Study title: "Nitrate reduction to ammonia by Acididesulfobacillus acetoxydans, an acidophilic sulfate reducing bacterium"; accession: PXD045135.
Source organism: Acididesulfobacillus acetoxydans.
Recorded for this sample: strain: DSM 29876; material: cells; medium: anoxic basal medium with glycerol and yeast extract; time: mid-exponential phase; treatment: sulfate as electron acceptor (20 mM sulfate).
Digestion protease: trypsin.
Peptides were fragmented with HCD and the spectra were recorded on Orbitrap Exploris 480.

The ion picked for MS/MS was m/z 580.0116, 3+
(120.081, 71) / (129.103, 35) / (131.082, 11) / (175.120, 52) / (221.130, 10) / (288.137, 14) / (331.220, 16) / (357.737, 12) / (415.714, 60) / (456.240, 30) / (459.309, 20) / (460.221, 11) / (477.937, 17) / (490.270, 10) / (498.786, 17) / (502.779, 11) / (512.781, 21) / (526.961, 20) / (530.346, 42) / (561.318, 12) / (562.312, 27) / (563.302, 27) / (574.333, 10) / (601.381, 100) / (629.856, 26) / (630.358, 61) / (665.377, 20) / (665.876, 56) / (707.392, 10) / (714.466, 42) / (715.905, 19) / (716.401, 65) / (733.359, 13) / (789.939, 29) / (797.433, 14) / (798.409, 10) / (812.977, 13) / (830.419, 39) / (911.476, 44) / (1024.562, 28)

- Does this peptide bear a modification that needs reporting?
  Modifications to report: none.

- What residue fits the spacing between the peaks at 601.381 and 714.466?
  For a gap of 113.085, the match is leucine or isoleucine (L/I), with residue mass 113.084.

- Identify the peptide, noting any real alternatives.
  1. IAGRQDVGNLLAAGVKR (99%)

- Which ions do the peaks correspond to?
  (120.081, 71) [none] / (129.103, 35) [none] / (131.082, 11) [none] / (175.120, 52) [y1+] / (221.130, 10) [none] / (288.137, 14) [none] / (331.220, 16) [none] / (357.737, 12) [y7++] / (415.714, 60) [none] / (456.240, 30) [b9++] / (459.309, 20) [y4+] / (460.221, 11) [none] / (477.937, 17) [none] / (490.270, 10) [none] / (498.786, 17) [none] / (502.779, 11) [none] / (512.781, 21) [b10++] / (526.961, 20) [none] / (530.346, 42) [y5+] / (561.318, 12) [none] / (562.312, 27) [none] / (563.302, 27) [none] / (574.333, 10) [p-NH3+++] / (601.381, 100) [y6+] / (629.856, 26) [none] / (630.358, 61) [none] / (665.377, 20) [none] / (665.876, 56) [none] / (707.392, 10) [none] / (714.466, 42) [y7+] / (715.905, 19) [none] / (716.401, 65) [none] / (733.359, 13) [none] / (789.939, 29) [none] / (797.433, 14) [b8+] / (798.409, 10) [none] / (812.977, 13) [y16++] / (830.419, 39) [none] / (911.476, 44) [b9+] / (1024.562, 28) [b10+]

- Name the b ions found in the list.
  b8, b9 and b10.

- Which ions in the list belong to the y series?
  y1, y4, y5, y6, y7 and y16.

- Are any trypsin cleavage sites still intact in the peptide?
  2 (after R4 and K16).